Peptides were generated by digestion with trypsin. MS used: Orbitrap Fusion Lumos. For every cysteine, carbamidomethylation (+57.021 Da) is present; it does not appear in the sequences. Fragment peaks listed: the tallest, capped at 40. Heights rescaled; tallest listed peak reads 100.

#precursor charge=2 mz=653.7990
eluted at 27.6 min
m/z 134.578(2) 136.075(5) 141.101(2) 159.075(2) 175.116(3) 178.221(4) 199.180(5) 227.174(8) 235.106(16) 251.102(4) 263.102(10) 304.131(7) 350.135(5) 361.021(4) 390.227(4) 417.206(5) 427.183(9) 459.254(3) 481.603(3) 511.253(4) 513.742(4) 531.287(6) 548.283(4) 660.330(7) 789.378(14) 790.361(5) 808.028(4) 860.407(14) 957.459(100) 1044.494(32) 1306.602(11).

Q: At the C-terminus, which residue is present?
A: Arginine (R).

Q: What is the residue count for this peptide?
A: Length: 11 residues.

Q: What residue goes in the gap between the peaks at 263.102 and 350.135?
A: The gap comes to 87.033. The residue that fits is serine (S), residue mass 87.032.

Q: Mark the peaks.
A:
* 175.116 = y1 +R
* 531.287 = y4 +EQV
* 660.330 = y5 +E
* 789.378 = y6 +E
* 860.407 = y7 +A
* 957.459 = y8 +P
* 1044.494 = y9 +S
* 263.102 = b2 +DF
* 350.135 = b3 +S
* 513.742 = y9-H2O++
* 235.106 = a2
* 427.183 = internal-PAEE

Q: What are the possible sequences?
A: DFSPAEEEQVR
Probability correct: 99%
Other contenders: n/a